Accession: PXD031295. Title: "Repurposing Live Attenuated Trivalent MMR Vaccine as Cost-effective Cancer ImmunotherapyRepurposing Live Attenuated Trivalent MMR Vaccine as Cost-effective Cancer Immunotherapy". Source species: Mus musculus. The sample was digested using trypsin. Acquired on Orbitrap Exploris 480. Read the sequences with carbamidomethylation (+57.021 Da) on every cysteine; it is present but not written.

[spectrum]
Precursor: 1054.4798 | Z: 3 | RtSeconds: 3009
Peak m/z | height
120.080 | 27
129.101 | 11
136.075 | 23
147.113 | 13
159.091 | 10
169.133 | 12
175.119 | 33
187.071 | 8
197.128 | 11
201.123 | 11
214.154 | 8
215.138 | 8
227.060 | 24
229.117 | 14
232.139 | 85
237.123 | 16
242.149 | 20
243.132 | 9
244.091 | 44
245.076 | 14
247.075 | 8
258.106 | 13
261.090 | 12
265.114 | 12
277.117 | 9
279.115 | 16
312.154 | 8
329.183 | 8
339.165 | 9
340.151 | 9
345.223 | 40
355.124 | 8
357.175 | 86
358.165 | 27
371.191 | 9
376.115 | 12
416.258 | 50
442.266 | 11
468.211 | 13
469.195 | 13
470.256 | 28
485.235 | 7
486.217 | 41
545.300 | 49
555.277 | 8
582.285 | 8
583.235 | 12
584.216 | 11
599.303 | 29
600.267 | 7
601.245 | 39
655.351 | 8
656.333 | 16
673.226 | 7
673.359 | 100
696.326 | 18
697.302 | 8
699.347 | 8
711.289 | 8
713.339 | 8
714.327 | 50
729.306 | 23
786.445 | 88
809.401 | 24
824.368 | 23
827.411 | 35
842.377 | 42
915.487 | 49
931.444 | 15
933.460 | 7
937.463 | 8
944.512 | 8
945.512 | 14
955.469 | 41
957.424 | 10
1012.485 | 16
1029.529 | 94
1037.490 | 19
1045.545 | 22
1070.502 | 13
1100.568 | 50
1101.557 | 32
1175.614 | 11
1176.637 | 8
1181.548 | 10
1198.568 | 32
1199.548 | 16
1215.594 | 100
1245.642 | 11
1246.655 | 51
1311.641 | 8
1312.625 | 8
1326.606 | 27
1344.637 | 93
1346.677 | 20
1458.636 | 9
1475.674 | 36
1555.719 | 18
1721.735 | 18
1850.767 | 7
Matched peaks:
175.119: y1 +R
232.139: y2 +G
345.223: y3 +L
416.258: y4 +A
545.300: y5 +E
673.359: y6 +Q
786.445: y7 +I
915.487: y8 +E
1029.529: y9 +N
1100.568: y10 +A
1215.594: y11 +D
1344.637: y12 +E
1475.674: y13 +M
1721.735: y15 +DM
1850.767: y16 +E
229.117: b2 +ID
357.175: b3 +Q
470.256: b4 +I
599.303: b5 +E
714.327: b6 +D
827.411: b7 +L
955.469: b8 +Q
1070.502: b9 +D
1198.568: b10 +Q
1311.641: b11 +L
1555.719: b13 +ED
655.351: y6-H2O
656.333: y6-NH3
1326.606: y12-H2O
1458.636: y13-NH3
339.165: b3-H2O
340.151: b3-NH3
696.326: b6-H2O
697.302: b6-NH3
809.401: b7-H2O
937.463: b8-H2O
201.123: a2
329.183: a3
442.266: a4
187.071: internal DA
214.154: internal QI-CO
215.138: internal IE-CO
242.149: internal QI
243.132: internal IE
244.091: internal DQ
245.076: internal ED
247.075: internal DM
258.106: internal QE
261.090: internal ME
371.191: internal QIE
376.115: internal EDM
485.235: internal LQDQ
486.217: internal DQIE
Interpretation: IDQIEDLQDQLEDMMEDANEIQEALGR (prob. 0.99)
Modified residues: none; Chemical formula: C129H209N35O53S2; Precursor mass error: -0.0 ppm; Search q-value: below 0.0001; Species: Mus musculus; Neutral mass: 3160.418 Da